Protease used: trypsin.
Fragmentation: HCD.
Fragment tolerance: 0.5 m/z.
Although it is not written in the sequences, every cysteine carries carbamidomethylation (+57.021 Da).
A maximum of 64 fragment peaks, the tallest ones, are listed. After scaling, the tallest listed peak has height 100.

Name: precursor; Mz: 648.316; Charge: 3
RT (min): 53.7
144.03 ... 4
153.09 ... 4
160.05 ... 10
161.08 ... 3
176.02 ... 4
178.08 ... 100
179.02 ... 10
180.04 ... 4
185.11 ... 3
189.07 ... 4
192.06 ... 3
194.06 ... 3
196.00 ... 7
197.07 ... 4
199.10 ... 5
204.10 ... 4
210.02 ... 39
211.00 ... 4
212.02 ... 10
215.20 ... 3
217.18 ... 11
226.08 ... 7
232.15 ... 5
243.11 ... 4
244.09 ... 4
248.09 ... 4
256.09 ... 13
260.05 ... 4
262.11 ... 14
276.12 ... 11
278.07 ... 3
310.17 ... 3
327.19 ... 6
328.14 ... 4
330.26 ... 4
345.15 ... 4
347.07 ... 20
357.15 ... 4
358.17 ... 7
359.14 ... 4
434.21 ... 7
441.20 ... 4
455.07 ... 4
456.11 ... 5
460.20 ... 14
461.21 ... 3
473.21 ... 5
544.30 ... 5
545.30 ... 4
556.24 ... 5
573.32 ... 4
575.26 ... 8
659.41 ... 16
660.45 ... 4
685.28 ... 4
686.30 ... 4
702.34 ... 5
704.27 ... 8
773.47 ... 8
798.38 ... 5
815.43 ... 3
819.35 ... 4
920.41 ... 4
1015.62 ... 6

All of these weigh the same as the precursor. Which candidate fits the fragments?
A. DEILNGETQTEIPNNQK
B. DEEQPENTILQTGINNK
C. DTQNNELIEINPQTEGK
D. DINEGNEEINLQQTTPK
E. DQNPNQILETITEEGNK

C

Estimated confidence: high
Fragment annotation: 199.10 = b2-H2O | 217.18 = b2 | 327.19 = b3-H2O | 345.15 = b3 | 434.21 = y4 | 441.20 = b4-H2O | 544.30 = y5-H2O | 573.32 = b5 | 659.41 = y6 | 660.45 = y6+i | 685.28 = b6-NH3 | 702.34 = b6 | 773.47 = y7 | 798.38 = b7-NH3 | 815.43 = b7 | 1015.62 = y9